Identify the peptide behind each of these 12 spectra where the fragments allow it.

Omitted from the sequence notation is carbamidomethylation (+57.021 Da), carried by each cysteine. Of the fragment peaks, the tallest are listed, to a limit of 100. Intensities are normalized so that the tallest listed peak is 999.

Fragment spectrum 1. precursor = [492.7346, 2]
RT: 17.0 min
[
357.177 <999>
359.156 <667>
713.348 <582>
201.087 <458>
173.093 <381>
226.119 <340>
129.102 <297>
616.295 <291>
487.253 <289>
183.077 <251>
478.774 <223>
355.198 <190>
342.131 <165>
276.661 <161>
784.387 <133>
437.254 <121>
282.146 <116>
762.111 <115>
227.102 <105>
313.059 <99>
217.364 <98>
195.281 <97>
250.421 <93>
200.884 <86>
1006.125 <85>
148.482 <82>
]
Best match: not identified

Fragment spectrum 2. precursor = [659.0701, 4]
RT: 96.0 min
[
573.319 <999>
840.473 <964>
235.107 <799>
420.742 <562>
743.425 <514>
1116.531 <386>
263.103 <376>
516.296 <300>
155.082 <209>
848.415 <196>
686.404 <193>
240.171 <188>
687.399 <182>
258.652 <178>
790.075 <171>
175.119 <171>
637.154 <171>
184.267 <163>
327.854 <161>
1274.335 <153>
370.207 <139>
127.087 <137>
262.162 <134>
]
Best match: DFLQGRMPGNPYSSNEPGIGPLMR
Probability correct: 0.90
Could also be: none found
Annotation: internal-PG-CO (127.09), internal-PG (155.08), y1 (175.12), a2 (235.11), y4^2+ (258.65), b2 (263.10), y8^2+ (420.74), y4 (516.30), y5 (573.32), y6 (686.40), y7 (743.43), y8 (840.47), b7 (848.42), b10 (1116.53)

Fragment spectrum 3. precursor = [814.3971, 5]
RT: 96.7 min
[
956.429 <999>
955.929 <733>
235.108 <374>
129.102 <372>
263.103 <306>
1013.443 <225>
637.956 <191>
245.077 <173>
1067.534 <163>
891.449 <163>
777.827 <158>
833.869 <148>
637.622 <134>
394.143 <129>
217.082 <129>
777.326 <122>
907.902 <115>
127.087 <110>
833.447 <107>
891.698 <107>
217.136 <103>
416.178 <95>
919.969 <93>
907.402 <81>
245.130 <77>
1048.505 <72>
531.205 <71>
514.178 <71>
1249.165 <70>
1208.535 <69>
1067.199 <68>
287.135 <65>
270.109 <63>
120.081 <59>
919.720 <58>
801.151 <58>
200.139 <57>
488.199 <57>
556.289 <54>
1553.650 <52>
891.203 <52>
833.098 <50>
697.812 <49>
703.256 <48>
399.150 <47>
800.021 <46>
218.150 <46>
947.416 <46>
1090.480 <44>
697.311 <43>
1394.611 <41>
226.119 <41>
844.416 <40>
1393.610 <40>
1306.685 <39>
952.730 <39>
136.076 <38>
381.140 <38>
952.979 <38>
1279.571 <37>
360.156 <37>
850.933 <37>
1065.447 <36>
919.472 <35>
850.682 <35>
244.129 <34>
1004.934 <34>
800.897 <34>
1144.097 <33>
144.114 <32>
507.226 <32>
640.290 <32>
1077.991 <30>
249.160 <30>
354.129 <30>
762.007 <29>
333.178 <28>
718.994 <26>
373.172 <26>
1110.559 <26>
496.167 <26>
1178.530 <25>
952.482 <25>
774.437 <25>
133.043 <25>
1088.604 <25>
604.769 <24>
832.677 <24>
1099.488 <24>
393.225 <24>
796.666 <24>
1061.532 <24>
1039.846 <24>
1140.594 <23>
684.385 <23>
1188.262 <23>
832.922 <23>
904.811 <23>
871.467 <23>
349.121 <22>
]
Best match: DFMLYAKPCCAVDPIENEEDRKKAVSNINTLLDKA
Probability correct: 0.90
Could also be: none found
Annotation: F immonium (120.08), C(cam) immonium (133.04), Y immonium (136.08), y2-H2O (200.14), y2 (218.15), a2 (235.11), b2 (263.10), y3 (333.18), b3 (394.14), b4 (507.23), internal-PCCAVD (703.26), y7 (774.44), b13-H2O^2+ (777.33), b13-NH3^2+ (777.83), y23^3+ (871.47), b16-NH3^2+ (947.42), b16^2+ (955.93), b16^2+ M+1 (956.43), y28^3+ (1067.20), y28^3+ M+1 (1067.53), y10 (1088.60), y20^2+ (1144.10), y22^2+ (1249.17), y23^2+ (1306.69), b13-H2O (1553.65)

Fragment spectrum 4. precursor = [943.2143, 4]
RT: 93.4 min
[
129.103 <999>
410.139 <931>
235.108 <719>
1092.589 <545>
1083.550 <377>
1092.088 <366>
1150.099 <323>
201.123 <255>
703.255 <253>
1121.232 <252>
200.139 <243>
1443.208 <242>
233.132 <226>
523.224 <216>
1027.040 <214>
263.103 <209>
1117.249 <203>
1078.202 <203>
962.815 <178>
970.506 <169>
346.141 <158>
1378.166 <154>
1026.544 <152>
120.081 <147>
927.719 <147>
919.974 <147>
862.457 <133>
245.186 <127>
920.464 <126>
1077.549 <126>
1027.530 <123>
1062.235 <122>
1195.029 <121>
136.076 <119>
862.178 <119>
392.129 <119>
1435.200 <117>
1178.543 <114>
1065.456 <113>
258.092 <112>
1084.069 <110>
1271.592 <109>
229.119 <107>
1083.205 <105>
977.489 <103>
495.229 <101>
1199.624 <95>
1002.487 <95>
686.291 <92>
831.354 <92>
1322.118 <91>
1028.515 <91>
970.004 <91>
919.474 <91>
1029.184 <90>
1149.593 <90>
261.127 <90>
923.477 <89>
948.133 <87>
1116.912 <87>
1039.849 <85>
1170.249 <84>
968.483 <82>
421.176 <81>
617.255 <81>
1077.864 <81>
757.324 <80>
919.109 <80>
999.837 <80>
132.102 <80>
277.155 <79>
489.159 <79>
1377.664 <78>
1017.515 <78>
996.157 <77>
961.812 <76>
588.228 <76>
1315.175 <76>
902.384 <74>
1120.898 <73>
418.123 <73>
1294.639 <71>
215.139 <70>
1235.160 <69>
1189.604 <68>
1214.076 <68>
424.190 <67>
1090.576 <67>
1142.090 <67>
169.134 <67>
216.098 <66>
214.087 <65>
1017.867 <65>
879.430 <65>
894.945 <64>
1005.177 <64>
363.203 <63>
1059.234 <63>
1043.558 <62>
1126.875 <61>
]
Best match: DFM[+15.9949]LYAKPCCAVDPIENEEDRKKAVSNINTLL
Probability correct: 0.90
Could also be: none found
Annotation: F immonium (120.08), y1 (132.10), Y immonium (136.08), a2 (235.11), y2 (245.19), b2 (263.10), b3-CH4SO (346.14), internal-YAK (363.20), b3-H2O (392.13), b3 (410.14), internal-PCC (418.12), internal-M[+15.9949]LY (424.19), internal-PCCA (489.16), a4 (495.23), b4 (523.22), internal-PCCAV (588.23), b5 (686.29), internal-PCCAVD (703.26), b6 (757.32), y26^3+ (1005.18), y18^2+ (1043.56), y28^3+ (1083.21), y19^2+ (1092.09), y19^2+ M+1 (1092.59), y29^3+ (1120.90), y29^3+ M+1 (1121.23), y20^2+ (1149.59), y25^2+ (1443.21)

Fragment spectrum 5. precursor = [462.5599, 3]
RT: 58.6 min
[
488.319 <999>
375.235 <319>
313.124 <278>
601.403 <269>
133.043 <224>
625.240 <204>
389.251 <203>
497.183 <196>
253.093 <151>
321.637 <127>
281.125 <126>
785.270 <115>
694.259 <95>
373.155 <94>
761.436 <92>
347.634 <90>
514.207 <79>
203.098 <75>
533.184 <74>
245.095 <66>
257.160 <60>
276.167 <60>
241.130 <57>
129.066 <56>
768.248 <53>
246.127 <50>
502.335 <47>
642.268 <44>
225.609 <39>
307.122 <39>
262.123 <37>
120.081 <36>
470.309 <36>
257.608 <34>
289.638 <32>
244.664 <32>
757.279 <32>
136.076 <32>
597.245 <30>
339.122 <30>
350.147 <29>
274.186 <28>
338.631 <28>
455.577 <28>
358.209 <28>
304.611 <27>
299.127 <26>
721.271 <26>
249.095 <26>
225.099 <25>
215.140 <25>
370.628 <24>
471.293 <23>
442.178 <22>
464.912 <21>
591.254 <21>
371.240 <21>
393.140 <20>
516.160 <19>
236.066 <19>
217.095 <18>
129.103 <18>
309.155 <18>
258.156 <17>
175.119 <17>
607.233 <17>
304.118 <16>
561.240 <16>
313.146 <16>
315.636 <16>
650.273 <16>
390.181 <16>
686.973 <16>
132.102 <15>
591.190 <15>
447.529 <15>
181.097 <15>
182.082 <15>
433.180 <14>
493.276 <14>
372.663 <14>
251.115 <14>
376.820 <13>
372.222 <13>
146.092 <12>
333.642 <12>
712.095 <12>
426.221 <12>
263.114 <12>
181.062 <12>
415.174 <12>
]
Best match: DHPM[+15.9949]QCILTRV
Probability correct: 0.99
Could also be: none found
Annotation: C(cam) immonium (133.04), internal-LT (215.14), a2 (225.10), y4^2+ (244.66), internal-PM[+15.9949] (245.10), b4^2+ (249.10), b2 (253.09), y2-NH3 (257.16), internal-TR (258.16), y2 (274.19), b5-H2O^2+ (304.12), b5-NH3^2+ (304.61), b5^2+ (313.12), b3 (350.15), y3-NH3 (358.21), internal-LTR (371.24), internal-PM[+15.9949]Q (373.16), y3 (375.24), b6^2+ (393.14), b4-CH4SO (433.18), y4-H2O (470.31), y4-NH3 (471.29), y4 (488.32), b4 (497.18), internal-PM[+15.9949]QC (533.18), b5-CH4SO (561.24), a5 (597.25), y5 (601.40), b5-H2O (607.23), b5 (625.24), b6-CH4SO (721.27), a6 (757.28), y6 (761.44), b6-NH3 (768.25), b6 (785.27)

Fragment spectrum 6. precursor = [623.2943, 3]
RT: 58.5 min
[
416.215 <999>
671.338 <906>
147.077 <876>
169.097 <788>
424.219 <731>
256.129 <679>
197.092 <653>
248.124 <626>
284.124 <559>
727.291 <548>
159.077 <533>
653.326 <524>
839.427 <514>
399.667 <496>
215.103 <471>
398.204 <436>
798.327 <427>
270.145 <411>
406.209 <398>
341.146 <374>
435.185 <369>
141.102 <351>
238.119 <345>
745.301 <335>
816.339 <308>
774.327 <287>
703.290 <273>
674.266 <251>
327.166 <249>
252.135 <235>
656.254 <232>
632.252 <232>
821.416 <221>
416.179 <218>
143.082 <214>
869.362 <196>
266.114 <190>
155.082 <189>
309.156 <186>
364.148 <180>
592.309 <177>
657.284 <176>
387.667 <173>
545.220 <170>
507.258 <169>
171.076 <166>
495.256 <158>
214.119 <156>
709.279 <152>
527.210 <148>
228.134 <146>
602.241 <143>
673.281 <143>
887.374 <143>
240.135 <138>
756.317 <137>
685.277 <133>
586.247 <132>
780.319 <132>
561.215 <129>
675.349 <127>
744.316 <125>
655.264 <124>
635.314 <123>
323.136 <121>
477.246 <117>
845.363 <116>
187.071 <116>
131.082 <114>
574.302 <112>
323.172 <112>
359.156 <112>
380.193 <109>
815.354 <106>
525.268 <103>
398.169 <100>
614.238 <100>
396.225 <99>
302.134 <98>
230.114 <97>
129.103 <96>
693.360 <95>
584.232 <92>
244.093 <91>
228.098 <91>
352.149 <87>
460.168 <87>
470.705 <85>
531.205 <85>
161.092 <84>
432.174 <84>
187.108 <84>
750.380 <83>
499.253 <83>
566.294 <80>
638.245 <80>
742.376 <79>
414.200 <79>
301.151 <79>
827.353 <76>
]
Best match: [+42.0106]-ATSGGEEAAAAAPAPGTPATGA
Probability correct: 0.99
Could also be: none found
Annotation: internal-GT-CO (131.08), internal-AP-CO (141.10), internal-AA (143.08), y2 (147.08), internal-PG (155.08), internal-GT (159.08), internal-AP (169.10), internal-GE (187.07), a2 (187.11), b2-H2O (197.09), internal-AAA (214.12), b2 (215.10), y3-H2O (230.11), internal-PGT-H2O (238.12), internal-AAP (240.14), internal-GGE (244.09), y3 (248.12), internal-TPA-H2O (252.14), internal-PGT (256.13), internal-TPA (270.15), b3-H2O (284.12), y4-H2O (301.15), b3 (302.13), internal-PAPG (323.17), internal-APGT (327.17), b4-H2O (341.15), b4 (359.16), b5-H2O (398.17), y5-H2O (398.20), b5 (416.18), y5 (416.22), internal-PAPGT (424.22), y6-H2O (499.25), internal-PGTPAT (525.27), b6-H2O (527.21), b6 (545.22), y8-H2O (653.33), b7-H2O (656.25), y8 (671.34), b7 (674.27), b8-H2O (727.29), y9 (742.38), b8 (745.30), b9-H2O (798.33), b9 (816.34), y10-H2O (821.42), y10 (839.43), b10-H2O (869.36), b10 (887.37)

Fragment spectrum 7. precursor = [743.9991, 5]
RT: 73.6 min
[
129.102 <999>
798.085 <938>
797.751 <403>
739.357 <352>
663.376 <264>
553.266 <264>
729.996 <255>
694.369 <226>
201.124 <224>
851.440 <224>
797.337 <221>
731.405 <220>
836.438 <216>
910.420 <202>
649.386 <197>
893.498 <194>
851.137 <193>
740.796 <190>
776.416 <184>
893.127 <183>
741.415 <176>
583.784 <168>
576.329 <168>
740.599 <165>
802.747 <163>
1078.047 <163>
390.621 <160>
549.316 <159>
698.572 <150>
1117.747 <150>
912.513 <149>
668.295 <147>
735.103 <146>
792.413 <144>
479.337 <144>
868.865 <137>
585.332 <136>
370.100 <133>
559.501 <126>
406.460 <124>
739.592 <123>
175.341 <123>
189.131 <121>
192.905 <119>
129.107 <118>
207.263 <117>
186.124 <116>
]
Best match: DLKQKIADKEGVPVDQQRLIFAGKQLEDSKTM[+15.9949]A
Probability correct: 0.90
Could also be: none found
Annotation: a2 (201.12), y5 (553.27), b10-H2O^2+ (576.33), b10^2+ (585.33), b12^2+ (663.38), y6 (668.30), precursor-NH3^5+ (740.60), precursor-NH3^5+ M+1 (740.80), y7 (797.34), y21^3+ (797.75), y21^3+ M+1 (798.09), b24^3+ (893.50), y8 (910.42), b8 (912.51)

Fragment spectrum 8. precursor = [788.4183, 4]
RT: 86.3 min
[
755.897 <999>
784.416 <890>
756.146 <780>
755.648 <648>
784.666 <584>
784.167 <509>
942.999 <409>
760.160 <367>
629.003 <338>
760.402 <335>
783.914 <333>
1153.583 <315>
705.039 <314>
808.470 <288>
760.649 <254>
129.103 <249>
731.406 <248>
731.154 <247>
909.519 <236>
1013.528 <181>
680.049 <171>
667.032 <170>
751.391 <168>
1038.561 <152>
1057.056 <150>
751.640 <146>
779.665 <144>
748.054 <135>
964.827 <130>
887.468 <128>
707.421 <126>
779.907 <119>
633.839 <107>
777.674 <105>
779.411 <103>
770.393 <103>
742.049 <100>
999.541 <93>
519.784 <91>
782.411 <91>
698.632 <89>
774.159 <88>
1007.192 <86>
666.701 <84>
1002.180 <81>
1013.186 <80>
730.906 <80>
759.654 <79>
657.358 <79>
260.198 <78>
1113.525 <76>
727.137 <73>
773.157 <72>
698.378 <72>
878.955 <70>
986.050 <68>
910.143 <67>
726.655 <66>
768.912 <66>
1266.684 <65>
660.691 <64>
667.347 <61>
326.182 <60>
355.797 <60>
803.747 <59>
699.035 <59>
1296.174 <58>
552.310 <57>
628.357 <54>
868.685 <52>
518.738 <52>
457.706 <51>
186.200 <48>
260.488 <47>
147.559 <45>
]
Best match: DDKQNLNRELRSSISKIDETTQRYKL
Probability correct: 0.90
Could also be: none found
Annotation: y2 (260.20), y8^2+ (519.78), b16^3+ (629.00), y10^2+ (633.84), b17^3+ (666.70), b17^3+ M+1 (667.03), y17^3+ (680.05), b18^3+ (705.04), y5 (707.42), y24^4+ (730.91), y24^4+ M+1 (731.15), y24^4+ M+2 (731.41), b19^3+ (748.05), precursor-H2O^4+ (783.91), precursor-NH3^4+ (784.17), precursor-NH3^4+ M+1 (784.42), precursor-NH3^4+ M+2 (784.67), y6 (808.47), b15^2+ (878.96), y7 (909.52), b23^3+ (910.14), b16^2+ (943.00), b17^2+ (999.54), b25^3+ (1007.19), y8 (1038.56), b18^2+ (1057.06), b9 (1113.53), y9 (1153.58), y10 (1266.68)

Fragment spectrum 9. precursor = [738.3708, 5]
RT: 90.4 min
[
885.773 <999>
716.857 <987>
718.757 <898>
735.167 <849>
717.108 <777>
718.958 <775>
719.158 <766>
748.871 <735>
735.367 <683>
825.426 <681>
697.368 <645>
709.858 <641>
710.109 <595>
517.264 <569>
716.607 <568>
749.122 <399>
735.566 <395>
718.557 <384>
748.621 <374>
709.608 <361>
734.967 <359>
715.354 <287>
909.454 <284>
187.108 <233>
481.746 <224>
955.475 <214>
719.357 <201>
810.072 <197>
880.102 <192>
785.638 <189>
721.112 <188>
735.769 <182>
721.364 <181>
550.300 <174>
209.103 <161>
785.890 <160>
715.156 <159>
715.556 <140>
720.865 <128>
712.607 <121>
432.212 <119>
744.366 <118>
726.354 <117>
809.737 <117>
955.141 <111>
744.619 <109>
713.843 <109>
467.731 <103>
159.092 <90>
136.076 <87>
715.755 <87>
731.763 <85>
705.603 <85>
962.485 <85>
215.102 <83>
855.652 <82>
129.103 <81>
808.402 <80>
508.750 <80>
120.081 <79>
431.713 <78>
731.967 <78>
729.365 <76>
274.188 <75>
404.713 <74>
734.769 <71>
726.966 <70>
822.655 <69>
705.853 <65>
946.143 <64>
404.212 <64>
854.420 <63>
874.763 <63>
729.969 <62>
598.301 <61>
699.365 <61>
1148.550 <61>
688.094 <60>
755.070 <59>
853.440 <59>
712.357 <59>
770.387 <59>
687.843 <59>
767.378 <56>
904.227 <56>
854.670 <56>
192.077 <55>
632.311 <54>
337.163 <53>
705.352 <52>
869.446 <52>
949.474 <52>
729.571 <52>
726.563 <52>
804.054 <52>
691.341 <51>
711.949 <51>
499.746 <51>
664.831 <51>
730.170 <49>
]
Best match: [+42.0106]-TNRRYESVQSYLFNNRNNKIDAHQFFERV
Probability correct: 0.90
Could also be: none found
Annotation: F immonium (120.08), Y immonium (136.08), y2 (274.19), internal-AHQ (337.16), y6-H2O^2+ (404.21), b6^2+ (431.71), y7^2+ (481.75), y8-NH3^2+ (508.75), y8^2+ (517.26), y4 (550.30), b10^2+ (632.31), y5 (697.37), b11^2+ (713.84), precursor-H2O^5+ (734.77), precursor-NH3^5+ (734.97), precursor-NH3^5+ M+1 (735.17), precursor-NH3^5+ M+2 (735.37), precursor-NH3^5+ M+3 (735.57), b12^2+ (770.39), y6-NH3 (808.40), b19^3+ (809.74), b19^3+ M+1 (810.07), y6 (825.43), b21^3+ (885.77), b22^3+ (909.45), b23^3+ (955.14), b23^3+ M+1 (955.48), y7 (962.49), y9 (1148.55)

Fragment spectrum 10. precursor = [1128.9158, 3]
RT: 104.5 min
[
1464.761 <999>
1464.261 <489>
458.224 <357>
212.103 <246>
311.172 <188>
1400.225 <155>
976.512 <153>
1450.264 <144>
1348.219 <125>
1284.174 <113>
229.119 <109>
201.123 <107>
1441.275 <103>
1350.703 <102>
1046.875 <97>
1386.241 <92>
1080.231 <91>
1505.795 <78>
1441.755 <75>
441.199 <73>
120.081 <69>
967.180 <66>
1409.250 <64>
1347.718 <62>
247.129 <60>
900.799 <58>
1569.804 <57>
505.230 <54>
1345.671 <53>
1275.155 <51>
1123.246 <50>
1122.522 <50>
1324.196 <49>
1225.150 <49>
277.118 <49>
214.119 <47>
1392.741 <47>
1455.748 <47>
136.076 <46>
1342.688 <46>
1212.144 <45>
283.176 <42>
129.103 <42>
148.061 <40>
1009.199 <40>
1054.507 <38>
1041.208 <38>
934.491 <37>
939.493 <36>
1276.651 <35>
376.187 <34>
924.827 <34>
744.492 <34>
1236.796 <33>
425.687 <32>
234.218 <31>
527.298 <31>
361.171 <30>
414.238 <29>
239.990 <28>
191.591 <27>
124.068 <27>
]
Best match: DIFEWKTSMLKRYETLARTTAASVQPNVE
Probability correct: 0.90
Could also be: none found
Annotation: F immonium (120.08), Y immonium (136.08), y1 (148.06), a2 (201.12), b2 (229.12), y2 (247.13), internal-PNV (311.17), y3 (361.17), b3 (376.19), y4-NH3 (441.20), y4 (458.22), b4 (505.23), precursor-NH3^3+ (1123.25), y23-NH3^2+ (1275.16), y24^2+ (1347.72), y24^2+ M+1 (1348.22), b23^2+ (1350.70), b24^2+ (1400.23), b25-NH3^2+ (1455.75), b25^2+ (1464.26), b25^2+ M+1 (1464.76), b27^2+ (1569.80)

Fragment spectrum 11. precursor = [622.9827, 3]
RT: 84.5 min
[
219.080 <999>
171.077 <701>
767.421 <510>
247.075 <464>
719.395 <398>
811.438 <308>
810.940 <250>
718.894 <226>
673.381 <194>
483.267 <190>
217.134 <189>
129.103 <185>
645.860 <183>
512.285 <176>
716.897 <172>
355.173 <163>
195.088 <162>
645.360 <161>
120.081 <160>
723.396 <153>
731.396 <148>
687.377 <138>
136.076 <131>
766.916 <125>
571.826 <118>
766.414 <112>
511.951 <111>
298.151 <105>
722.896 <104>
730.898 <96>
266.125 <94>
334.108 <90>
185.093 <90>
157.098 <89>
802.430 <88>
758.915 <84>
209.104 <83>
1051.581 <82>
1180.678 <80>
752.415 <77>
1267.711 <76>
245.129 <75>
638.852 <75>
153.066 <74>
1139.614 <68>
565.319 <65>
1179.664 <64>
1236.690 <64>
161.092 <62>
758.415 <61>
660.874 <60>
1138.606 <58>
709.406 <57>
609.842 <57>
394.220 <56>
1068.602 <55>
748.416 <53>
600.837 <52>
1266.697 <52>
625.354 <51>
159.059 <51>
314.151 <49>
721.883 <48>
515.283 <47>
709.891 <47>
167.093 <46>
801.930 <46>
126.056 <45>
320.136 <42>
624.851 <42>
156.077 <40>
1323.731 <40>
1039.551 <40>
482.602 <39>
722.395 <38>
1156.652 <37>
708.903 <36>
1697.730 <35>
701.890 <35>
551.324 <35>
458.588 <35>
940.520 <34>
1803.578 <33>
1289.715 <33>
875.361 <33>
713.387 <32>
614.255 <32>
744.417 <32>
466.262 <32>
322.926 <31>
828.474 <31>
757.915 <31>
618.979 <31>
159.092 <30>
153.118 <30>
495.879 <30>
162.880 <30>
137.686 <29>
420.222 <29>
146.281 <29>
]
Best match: DMSPFFLRQYVKGHAA
Probability correct: 0.99
Could also be: none found
Annotation: F immonium (120.08), Y immonium (136.08), y2 (161.09), a2 (219.08), b2 (247.08), internal-GHA (266.13), y3 (298.15), b3 (334.11), y4 (355.17), internal-KGHA (394.22), y5 (483.27), y13^3+ (511.95), y13^3+ M+1 (512.29), y9^2+ (515.28), y10^2+ (571.83), y11^2+ (645.36), y11^2+ M+1 (645.86), y12^2+ (718.89), y13^2+ (767.42), y14-H2O^2+ (801.93), y14-NH3^2+ (802.43), y14^2+ (810.94), y14^2+ M+1 (811.44), y11 (1289.72)

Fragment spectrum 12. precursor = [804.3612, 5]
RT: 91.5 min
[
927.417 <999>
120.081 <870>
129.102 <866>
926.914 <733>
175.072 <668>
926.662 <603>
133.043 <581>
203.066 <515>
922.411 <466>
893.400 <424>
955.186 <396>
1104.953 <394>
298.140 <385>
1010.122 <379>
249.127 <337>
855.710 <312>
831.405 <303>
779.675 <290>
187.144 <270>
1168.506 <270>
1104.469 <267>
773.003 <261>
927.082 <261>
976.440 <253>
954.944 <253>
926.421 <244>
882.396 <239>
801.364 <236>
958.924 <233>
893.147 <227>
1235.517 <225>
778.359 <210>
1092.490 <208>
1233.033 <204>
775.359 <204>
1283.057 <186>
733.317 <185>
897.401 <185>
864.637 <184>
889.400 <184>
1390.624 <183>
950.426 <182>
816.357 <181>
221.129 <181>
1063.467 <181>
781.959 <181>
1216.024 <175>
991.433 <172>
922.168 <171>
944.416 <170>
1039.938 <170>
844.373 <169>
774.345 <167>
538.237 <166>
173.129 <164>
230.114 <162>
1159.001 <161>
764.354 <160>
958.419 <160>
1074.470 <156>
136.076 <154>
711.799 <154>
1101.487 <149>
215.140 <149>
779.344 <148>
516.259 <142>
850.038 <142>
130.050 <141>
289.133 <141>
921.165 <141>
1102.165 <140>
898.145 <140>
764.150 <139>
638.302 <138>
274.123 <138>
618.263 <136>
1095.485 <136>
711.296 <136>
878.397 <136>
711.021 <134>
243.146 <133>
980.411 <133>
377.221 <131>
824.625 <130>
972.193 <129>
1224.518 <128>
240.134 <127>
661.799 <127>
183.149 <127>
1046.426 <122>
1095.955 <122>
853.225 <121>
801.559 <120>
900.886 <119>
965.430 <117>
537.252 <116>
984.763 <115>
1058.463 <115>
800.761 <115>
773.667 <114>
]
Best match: DSLCNKLCTFTITQKEFMNQHWYHCHTCKMV
Probability correct: 0.99
Could also be: none found
Annotation: F immonium (120.08), C(cam) immonium (133.04), Y immonium (136.08), a2 (175.07), b2 (203.07), y2 (249.13), b3-H2O (298.14), y3 (377.22), internal-LCNK (516.26), y4 (537.25), b9-NH3^2+ (538.24), y9^2+ (618.26), y5 (638.30), b11-H2O^2+ (661.80), y10^2+ (711.30), y10^2+ M+1 (711.80), y6 (775.36), y17^3+ (779.34), y17^3+ M+1 (779.68), precursor-H2O^5+ (800.76), b7 (831.41), y19^3+ (855.71), y20^3+ (893.40), y13^2+ (900.89), y21^3+ (927.08), b8 (991.43), y15^2+ (1039.94), b9-H2O (1074.47), b9 (1092.49), y16-NH3^2+ (1095.96), y16^2+ (1104.47), y17^2+ (1168.51), y9 (1235.52), y19^2+ (1283.06)

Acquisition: The protein sample was treated with Asp-N for digestion. The peptide ions were fragmented by HCD; the mass spectrometer was Orbitrap Exploris 480.